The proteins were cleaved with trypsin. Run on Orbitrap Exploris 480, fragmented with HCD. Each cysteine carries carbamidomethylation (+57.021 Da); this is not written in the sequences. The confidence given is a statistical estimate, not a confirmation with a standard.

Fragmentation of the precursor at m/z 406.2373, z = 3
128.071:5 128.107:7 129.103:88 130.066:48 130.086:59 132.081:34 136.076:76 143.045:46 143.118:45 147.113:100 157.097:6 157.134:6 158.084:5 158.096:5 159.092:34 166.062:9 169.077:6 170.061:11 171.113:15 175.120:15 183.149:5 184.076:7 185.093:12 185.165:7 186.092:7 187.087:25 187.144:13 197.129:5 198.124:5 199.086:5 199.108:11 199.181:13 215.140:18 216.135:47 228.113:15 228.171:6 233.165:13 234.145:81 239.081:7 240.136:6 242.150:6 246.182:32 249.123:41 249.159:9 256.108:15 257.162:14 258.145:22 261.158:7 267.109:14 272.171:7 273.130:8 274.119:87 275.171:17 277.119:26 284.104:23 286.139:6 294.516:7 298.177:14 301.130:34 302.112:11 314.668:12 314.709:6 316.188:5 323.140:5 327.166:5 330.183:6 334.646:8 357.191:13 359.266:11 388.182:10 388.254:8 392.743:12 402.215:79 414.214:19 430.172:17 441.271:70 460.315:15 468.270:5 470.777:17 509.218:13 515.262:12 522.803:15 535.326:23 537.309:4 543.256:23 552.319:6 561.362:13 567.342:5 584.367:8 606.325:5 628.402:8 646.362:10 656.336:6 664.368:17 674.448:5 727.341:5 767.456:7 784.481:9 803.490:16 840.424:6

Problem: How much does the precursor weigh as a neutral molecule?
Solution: The value is 1215.690 Da, the product of (m/z − 1.00728) and 3.

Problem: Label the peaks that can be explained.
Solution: 147.113 -> y1 +K, 246.182 -> y2 +V, 359.266 -> y3 +L, 460.315 -> y4 +T, 561.362 -> y5 +T, 674.448 -> y6 +I, 803.490 -> y7 +E, 470.777 -> y8^2+ +H, 414.214 -> b3 +LYH, 543.256 -> b4 +E, 656.336 -> b5 +I, 129.103 -> y1-H2O, 130.086 -> y1-NH3, 228.171 -> y2-H2O, 840.424 -> b7-H2O, 249.159 -> a2, 515.262 -> a4, 298.177 -> internal ITT-H2O, 316.188 -> internal ITT, 430.172 -> internal YHE, 136.076 -> imm(Y)

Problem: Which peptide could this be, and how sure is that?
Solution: LYHEITTLVK
How sure: 99%
Alternatives: -

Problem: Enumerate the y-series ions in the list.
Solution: y1, y2, y3, y4, y5, y6, y7 and y8.

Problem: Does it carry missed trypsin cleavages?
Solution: It has none.

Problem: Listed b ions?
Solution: b3, b4 and b5.

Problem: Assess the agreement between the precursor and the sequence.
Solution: The m/z should be 406.2361 in theory, so the error is +3.1 ppm.